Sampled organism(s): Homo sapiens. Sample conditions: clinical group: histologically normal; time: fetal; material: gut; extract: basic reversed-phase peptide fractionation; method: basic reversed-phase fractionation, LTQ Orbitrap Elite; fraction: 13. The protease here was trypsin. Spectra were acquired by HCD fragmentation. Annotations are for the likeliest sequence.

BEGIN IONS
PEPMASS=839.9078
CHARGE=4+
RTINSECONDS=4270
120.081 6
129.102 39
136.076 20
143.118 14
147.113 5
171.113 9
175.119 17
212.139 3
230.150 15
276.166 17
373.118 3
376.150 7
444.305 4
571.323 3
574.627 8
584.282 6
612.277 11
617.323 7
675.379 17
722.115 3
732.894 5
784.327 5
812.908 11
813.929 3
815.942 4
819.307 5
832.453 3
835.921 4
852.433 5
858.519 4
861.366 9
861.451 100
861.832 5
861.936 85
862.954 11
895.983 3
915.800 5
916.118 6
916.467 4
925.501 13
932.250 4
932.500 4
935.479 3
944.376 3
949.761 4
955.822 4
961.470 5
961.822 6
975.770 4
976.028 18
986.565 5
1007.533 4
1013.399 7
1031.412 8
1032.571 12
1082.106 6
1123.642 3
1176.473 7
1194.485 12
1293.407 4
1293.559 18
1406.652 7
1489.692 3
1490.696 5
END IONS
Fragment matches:
175.119 y1 +R
444.305 y3 +LR
675.379 y12++
732.894 y13++ +D
812.908 y14++ +C(cam)
574.627 y15+++ +P
617.323 y16+++ +K
961.470 y25+++
376.150 b3 +(pyro)-QYT
612.277 b5 +VH
784.327 b7 +GD
852.433 y15-H2O++
584.282 a5
373.118 internal-PC(cam)D
120.081 Imm-F
136.076 Imm-Y
Proposed peptide: (pyro)-QYTVHGDC(cam)SYVLTKPC(cam)DSSAFTVLAELRR
Confidence: high, 90%
Precursor error: +1.7 ppm
Matched intensity: 21%
Bond coverage: 11 of 28
Protein's organism: Homo sapiens
Observed mass: 3355.602 Da
Residues the ladder does not order: Q1-T3, G6-D7, C8-T13, S18-E26, L27-R28